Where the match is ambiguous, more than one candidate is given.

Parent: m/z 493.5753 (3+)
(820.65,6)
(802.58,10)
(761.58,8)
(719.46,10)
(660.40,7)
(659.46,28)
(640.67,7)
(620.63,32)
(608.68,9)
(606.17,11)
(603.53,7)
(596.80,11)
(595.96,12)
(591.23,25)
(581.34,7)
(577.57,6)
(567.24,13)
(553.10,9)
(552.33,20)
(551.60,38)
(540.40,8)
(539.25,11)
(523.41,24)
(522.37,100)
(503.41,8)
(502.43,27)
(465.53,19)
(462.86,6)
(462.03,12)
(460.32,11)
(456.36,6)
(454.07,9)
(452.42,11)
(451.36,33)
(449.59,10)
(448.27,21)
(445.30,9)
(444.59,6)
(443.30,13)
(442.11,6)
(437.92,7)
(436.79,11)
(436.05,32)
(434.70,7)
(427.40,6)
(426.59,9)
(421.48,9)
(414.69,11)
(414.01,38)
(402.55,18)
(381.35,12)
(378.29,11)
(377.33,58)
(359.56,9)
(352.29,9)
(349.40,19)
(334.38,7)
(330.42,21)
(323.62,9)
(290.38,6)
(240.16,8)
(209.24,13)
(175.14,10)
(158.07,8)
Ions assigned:
* 175.14 = y1
* 240.16 = b2
* 330.42 = y5^2
* 377.33 = b3
* 378.29 = b3 13C
* 414.01 = y10^3
* 448.27 = a4
* 451.36 = y3
* 452.42 = y3 13C
* 502.43 = y8^2
* 522.37 = y4
* 523.41 = y4 13C
* 551.60 = y9^2
* 591.23 = b5
* 620.63 = y10^2
* 659.46 = y5
* 660.40 = y5 13C
* 719.46 = b6
Sequence: [Gln->pyro-Glu]-QQHVDQTHAYIR (0.99)
Modified residues: cyclisation to pyroglutamate on the N-terminus
Calculated mass: 1477.7062 Da
Error: -1.5 ppm
Backbone bonds with an ion: 9 of 11
Observed mass: 1477.704 Da
Order taken from the database: Q1-Q2, Y10-I11

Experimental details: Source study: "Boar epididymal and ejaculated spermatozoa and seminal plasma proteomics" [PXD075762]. Biological source: Sus scrofa domesticus. Sample details: strain: Pietrain; material: epididymal spermatozoa; health: mature fertile; fraction: gel band 14; extract: SDS extraction, SDS-PAGE in-gel tryptic digest. Cleavage enzyme: trypsin. Mass spectrometer LTQ Orbitrap Velos, fragmentation CID. Fragment tolerance: 0.5 m/z.